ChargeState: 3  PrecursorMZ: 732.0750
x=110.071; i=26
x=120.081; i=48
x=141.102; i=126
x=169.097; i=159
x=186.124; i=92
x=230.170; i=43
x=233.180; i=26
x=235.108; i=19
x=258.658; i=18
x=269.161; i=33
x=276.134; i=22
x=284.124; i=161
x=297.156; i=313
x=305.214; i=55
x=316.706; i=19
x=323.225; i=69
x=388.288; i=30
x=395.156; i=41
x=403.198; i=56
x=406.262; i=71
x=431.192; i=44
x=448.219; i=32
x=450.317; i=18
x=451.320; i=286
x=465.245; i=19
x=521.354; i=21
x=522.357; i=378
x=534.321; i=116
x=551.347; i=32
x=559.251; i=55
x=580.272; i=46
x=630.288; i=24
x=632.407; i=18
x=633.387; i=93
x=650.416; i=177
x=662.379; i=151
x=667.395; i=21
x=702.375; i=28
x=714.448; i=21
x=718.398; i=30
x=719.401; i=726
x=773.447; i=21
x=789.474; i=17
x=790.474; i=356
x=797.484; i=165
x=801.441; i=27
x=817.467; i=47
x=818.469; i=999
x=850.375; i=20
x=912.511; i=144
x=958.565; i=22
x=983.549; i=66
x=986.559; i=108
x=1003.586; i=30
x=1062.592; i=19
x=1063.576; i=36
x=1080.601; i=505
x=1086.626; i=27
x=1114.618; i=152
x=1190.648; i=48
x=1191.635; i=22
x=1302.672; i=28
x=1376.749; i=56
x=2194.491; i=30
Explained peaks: y1 at 451.32 | y2 at 522.36 | y3 at 650.42 | y4 at 797.48 | y5 at 912.51 | y6 at 983.55 | y7 at 1080.60 | y10 at 1376.75 | b1 at 406.26 | b2 at 534.32 | b3 at 662.38 | b4 at 719.40 | b5 at 818.47 | b7 at 986.56 | b8 at 1114.62 | y3-H2O at 632.41 | y3-NH3 at 633.39 | y7-H2O at 1062.59 | y7-NH3 at 1063.58 | y8-H2O at 1190.65 | y8-NH3 at 1191.64 | b4-NH3 at 702.38 | b5-NH3 at 801.44 | a5 at 790.47 | a7 at 958.57 | a8 at 1086.63 | int PA-CO at 141.10 | int PA at 169.10 | int FQ at 276.13 | int PAD at 284.12 | int PAQ at 297.16 | int PADF at 431.19 | int PAQPA at 465.25 | int PADFQ at 559.25 | int PAQPAD at 580.27 | int PADFQA at 630.29 | immonium F at 120.08 | intact tag at 305.21
Top hit: (tmtpro)-TQQGVPAQPADFQAK(tmtpro)
Chance of being right: 0.99
Modifications: a TMTpro tag on the N-terminus and a TMTpro tag on K15 | Calculated mass: 2193.2039 Da | Cleavages seen: 13 of 14

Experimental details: Species of origin: Rattus norvegicus. Experimental condition: material: hippocampus; time: aged (70 weeks old at start); tmt mix: ethanol gavage and water gavage rats; fraction: 24. Digest: trypsin. Instrument used: Q Exactive HF.